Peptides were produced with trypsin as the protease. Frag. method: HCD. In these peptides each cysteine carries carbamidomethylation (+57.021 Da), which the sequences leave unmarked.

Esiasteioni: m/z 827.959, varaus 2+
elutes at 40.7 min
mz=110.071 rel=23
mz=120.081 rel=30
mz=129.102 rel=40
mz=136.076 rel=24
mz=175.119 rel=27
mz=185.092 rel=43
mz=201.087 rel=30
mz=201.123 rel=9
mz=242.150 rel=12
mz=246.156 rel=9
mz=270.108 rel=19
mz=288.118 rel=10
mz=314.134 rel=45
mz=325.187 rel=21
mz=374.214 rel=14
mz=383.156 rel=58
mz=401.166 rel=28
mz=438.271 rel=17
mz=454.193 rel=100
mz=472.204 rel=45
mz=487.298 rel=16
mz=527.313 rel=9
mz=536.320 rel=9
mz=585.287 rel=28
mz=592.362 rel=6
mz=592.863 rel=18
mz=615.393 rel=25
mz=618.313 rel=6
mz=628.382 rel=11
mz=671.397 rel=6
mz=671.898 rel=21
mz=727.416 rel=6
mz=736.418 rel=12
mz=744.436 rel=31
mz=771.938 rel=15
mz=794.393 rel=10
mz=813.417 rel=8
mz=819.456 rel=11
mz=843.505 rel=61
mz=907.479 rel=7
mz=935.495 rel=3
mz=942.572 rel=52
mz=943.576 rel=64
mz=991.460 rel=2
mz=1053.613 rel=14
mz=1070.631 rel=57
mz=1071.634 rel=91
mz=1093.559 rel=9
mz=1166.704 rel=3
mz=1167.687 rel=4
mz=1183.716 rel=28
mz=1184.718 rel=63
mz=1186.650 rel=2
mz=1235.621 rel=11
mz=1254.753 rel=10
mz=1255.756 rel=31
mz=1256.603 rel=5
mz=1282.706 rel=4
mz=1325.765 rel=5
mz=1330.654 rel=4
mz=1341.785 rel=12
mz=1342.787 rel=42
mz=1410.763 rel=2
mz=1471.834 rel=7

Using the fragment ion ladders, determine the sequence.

Given a precursor m/z of 827.959 and a charge of 2+, the neutral mass equals 1653.903 Da.

y ions in order from the C-terminus, measured from water plus a proton (19.018):
y1 175.119: +156.101 = R
y2 246.156: +71.037 = A
y3 374.214: +128.058 = Q
y4 487.298: +113.084 = L/I
y5 615.393: +128.095 = K
y6 744.436: +129.043 = E
y7 843.505: +99.069 = V
y8 942.572: +99.067 = V
y9 1070.631: +128.059 = Q
y10 1183.716: +113.085 = L/I
y11 1254.753: +71.037 = A
y12 1341.785: +87.032 = S
Mass difference, last y ion to MH+: 313.13 = an open gap

b series, read from the N-terminus, starting from a proton (1.007):
b2 185.092: +184.085 = a gap that may be P + S (this step gives no order)
b3 314.134: +129.042 = E
b4 401.166: +87.032 = S
b5 472.204: +71.038 = A
b6 585.287: +113.083 = L/I

What the steps support is [gap 184.085]ESALQVVEKLQAR; they leave the rest open. Leu and Ile weigh the same, so both are written L.

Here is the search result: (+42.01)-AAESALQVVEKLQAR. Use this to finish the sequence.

(+42.01)-AA accounts for the 184.085 gap (calc. 184.085).
The peptide's calculated mass is 1653.905 Da.

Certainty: 0.99
Fragment matches:
454.19  b5-18
843.51  y7
383.16  b4-18
1070.63  y9
942.57  y8
314.13  b3
472.20  b5
185.09  b2
744.44  y6
201.09  internal AE
401.17  b4
585.29  b6
1183.72  y10
175.12  y1
615.39  y5
270.11  internal AES-18
487.30  y4
374.21  y3
1053.61  y9-17
242.15  internal LQ
1341.79  y12
1254.75  y11
288.12  internal AES
246.16  y2
592.36  y10^2+
671.40  y12^2+
727.42  y6-17